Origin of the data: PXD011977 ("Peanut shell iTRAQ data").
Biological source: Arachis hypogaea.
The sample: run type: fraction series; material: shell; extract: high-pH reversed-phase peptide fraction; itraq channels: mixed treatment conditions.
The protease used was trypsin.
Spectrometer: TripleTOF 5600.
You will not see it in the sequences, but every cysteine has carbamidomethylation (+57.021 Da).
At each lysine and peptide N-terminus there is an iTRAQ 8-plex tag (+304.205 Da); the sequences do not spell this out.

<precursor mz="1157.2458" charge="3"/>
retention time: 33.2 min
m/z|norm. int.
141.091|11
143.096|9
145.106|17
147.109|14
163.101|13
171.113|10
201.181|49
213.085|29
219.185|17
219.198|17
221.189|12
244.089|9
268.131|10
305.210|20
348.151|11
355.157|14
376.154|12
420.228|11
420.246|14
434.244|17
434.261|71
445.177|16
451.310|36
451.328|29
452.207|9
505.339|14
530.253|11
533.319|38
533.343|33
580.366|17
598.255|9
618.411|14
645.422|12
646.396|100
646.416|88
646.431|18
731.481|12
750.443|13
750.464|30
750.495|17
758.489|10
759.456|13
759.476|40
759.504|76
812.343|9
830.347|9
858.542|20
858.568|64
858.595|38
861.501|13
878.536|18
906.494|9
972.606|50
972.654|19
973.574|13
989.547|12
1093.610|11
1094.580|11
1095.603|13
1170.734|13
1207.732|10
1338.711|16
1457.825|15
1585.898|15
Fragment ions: {"451.310": "y1 +K", "580.366": "y2 +E", "750.464": "y4 +GL", "1094.580": "y7 +SQE", "434.261": "b1 +E", "533.319": "b2 +V", "646.416": "b3 +L", "759.504": "b4 +I", "858.568": "b5 +V", "972.606": "b6 +N", "861.501": "y5-H2O", "989.547": "y6-H2O", "505.339": "a2", "618.411": "a3", "376.154": "PDY internal"}
ID: EVLIVNPTSSNQVDPDYSLSQEGLEK
How sure: 0.90
Formula: C137[13C]14H245N37[15N]2O53
Calculated mass: 3468.8085 Da
Bonds covered: 10 of 25
Neutral mass: 3468.716 Da
Order not shown by the fragments: P7-L19, S20-E22, G23-L24